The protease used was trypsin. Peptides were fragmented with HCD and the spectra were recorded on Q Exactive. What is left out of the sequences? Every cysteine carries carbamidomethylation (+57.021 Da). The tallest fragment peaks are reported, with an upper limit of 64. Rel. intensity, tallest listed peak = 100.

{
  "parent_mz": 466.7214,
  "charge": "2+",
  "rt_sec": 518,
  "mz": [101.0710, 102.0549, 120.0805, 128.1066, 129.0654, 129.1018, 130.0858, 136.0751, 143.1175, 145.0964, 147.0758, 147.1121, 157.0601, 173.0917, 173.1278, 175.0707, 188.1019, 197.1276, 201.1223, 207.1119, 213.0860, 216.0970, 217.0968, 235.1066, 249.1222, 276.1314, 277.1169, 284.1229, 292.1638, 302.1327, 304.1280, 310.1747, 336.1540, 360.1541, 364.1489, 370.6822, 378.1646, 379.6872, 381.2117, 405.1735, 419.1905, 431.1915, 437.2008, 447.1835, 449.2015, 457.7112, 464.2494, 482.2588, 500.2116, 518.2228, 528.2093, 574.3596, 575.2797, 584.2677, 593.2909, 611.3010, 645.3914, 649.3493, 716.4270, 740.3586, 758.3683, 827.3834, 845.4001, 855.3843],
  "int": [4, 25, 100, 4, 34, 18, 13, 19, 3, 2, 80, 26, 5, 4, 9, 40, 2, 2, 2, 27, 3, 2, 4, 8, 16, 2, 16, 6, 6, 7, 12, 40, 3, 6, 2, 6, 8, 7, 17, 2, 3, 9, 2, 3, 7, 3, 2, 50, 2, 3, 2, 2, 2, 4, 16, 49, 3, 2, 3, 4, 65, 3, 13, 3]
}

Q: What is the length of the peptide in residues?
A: Residue count: 8.

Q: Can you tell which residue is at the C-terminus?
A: Lysine, symbol K.

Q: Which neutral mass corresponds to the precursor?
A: 931.428 Da; that is (m/z − 1.00728) times 2.

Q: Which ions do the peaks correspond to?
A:
147.1121	y1 +K
310.1747	y2 +Y
381.2117	y3 +A
482.2588	y4 +T
611.3010	y5 +E
758.3683	y6 +F
379.6872	y6++
845.4001	y7 +S
175.0707	b2 +SS
129.1018	y1-H2O
130.0858	y1-NH3
292.1638	y2-H2O
464.2494	y4-H2O
593.2909	y5-H2O
740.3586	y6-H2O
370.6822	y6-H2O++
827.3834	y7-H2O
157.0601	b2-H2O
304.1280	b3-H2O
147.0758	a2
457.7112	precursor-H2O++
145.0964	int TA-CO
173.0917	int TA
207.1119	int SF-CO
217.0968	int SF-H2O
235.1066	int SF
249.1222	int FE-CO
277.1169	int FE
284.1229	int ETA-H2O
302.1327	int ETA
336.1540	int TAY
360.1541	int FET-H2O
364.1489	int SFE
378.1646	int FET
449.2015	int FETA
102.0549	immonium E
120.0805	immonium F
136.0751	immonium Y

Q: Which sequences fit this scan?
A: SSFETAYK
Match probability: 0.99

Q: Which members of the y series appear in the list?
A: y1, y2, y3, y4, y5, y6 and y7.

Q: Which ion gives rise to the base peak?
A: The ion at m/z 120.0805 is immonium F, corresponding to the immonium ion of phenylalanine.

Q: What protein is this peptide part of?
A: Heat shock 70 kDa protein, mitochondrial (mhsp70, Q8I0H7, Dictyostelium discoideum), residues 620 to 627.

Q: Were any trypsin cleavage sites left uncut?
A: The peptide contains none.